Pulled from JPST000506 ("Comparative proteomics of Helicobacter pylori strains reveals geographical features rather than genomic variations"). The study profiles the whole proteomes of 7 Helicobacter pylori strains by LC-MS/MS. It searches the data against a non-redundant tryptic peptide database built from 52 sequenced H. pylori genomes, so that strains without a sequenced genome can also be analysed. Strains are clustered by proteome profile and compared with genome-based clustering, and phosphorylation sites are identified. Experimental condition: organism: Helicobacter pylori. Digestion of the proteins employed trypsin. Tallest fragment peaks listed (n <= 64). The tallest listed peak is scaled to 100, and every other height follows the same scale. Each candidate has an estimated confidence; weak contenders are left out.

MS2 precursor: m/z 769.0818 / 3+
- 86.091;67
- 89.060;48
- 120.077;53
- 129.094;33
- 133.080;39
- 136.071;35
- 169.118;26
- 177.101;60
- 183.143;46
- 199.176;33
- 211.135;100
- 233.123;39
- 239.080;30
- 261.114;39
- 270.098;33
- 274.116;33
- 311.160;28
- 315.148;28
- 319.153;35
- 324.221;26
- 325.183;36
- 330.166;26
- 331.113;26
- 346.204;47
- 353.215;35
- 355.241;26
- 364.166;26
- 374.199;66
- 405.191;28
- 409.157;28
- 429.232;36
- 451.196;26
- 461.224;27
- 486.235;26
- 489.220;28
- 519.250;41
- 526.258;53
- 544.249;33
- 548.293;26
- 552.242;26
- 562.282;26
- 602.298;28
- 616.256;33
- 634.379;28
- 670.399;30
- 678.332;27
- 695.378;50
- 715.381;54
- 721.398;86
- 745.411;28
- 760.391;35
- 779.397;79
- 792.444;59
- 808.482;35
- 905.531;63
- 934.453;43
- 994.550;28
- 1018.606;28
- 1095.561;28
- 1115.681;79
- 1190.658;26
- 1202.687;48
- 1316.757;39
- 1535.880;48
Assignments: {"634.379": "y(6)", "721.398": "y(7) +S", "792.444": "y(8) +A", "905.531": "y(9) +I", "1018.606": "y(10) +L", "1115.681": "y(11) +P", "1202.687": "y(12) +S", "1316.757": "y(13) +N", "715.381": "b(7)-CH4SO"}
Top hit: M(ox)ILSGFNPLNSPLIASSSLSLK
Assignment confidence: fairly high, 90%
Modified residues: oxidation on M1
Calculated monoisotopic mass: 2304.2399 Da
Intensity explained: 19%
Measured neutral mass: 2304.224 Da
Stretches of unproven order: M1-L9, S17-K22